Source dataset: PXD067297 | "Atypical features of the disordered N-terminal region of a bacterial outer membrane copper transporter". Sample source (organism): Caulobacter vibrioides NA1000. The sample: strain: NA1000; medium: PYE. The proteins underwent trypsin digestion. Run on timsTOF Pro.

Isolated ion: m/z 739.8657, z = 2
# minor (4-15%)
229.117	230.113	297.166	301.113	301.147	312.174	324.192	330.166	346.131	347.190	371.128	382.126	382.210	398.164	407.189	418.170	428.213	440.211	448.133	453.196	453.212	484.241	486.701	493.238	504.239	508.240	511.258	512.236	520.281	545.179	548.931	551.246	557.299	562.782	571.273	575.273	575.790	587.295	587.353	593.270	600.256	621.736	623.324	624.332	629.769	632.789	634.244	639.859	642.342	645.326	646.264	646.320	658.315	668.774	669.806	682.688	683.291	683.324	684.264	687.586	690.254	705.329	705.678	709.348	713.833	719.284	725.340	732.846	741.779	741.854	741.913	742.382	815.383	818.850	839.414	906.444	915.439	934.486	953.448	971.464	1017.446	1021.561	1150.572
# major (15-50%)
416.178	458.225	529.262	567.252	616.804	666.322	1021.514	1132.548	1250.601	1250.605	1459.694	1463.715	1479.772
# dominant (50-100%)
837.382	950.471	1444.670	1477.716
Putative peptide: IDTQALNGVNYDR [99%]
Modifications: none
Share of listed intensity explained: 41%
Cleavages seen: 9 of 12
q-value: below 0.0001
Protein: TonB-dependent outer membrane receptor (CCNA_01695, A0A0H3C771)
Position in protein: 465-477
Taxon: Caulobacter vibrioides
Precursor neutral mass: 1477.717 Da
Stretches of unproven order: N7-G8, Y11-R13
Assigned peaks: y7 at 837.38, y8 at 950.47, b5 at 529.26, y4 at 567.25, y9 at 1021.51, y5 at 666.32, y10-NH3 at 1132.55, y11 at 1250.61, b4 at 458.23, y11-H2O++ at 616.80, internal DTQA at 416.18, b6 at 642.34, b4-H2O at 440.21, b6-H2O at 624.33, b2 at 229.12, y9++ at 511.26, y3 at 453.21, b5-NH3 at 512.24, y6-H2O at 705.33, b3 at 330.17, y12++ at 683.32